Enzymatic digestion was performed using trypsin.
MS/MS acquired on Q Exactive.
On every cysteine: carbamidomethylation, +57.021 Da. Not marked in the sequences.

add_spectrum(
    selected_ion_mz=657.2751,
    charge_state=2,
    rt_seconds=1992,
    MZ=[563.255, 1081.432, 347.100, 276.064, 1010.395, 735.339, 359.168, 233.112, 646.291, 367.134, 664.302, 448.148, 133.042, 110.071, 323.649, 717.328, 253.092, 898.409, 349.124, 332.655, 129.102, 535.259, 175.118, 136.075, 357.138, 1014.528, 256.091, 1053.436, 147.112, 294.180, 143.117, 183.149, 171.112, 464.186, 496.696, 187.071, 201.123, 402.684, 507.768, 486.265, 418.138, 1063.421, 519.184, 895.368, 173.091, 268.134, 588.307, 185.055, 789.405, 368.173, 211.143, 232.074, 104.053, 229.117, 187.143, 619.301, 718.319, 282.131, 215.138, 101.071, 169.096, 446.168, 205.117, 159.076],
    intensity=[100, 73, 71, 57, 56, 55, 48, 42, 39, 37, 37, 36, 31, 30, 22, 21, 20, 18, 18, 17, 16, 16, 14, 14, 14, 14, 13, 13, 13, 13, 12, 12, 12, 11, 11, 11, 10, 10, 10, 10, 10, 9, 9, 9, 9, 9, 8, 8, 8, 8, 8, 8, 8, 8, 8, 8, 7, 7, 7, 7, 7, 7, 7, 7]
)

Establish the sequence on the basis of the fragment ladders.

From precursor m/z 657.2751 and charge 2+, the neutral mass comes to 1312.536 Da.

b series read N-terminus first; origin at a proton (1.007):
b2 253.092: +252.085 = a gap that could be D + H
b3 367.134: +114.042 = N
b4 464.186: +97.052 = P
b5 563.255: +99.069 = V
b6 664.302: +101.047 = T
b7 735.339: +71.037 = A
b8 895.368: +160.029 = C(+57.02)
b9 1010.395: +115.027 = D
b10 1081.432: +71.037 = A
Beyond the last b ion, up to the whole peptide (MH+, less water): 214.10 = a gap that could be D + V

What the steps support is <252.085>NPVTACDA<214.10>; they leave the rest open.

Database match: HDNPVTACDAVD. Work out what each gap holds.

252.085 Da is HD, whose residues add up to 252.086.
214.10 Da is VD, whose residues add up to 214.095.
Its calculated mass is 1312.535 Da, and the precursor gives 1312.536.

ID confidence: 99%
Matched peaks:
110.071	imm(H)
133.042	imm(C(cam))
143.117	internal AV-CO
159.076	internal DA-CO
171.112	internal AV
173.091	internal TA
187.071	internal DA
201.123	internal VT
232.074	internal AC
233.112	y2
253.092	b2
276.064	internal CD
323.649	b6-H2O++
332.655	b6++
347.100	internal ACD
349.124	b3-H2O
359.168	b7-H2O++
367.134	b3
368.173	b7++
418.138	internal ACDA
446.168	internal CDAV
448.148	internal TACD
464.186	b4
496.696	b9-H2O++
535.259	a5
563.255	b5
646.291	b6-H2O
664.302	b6
717.328	b7-H2O
735.339	b7
895.368	b8
1010.395	b9
1053.436	a10
1063.421	b10-H2O
1081.432	b10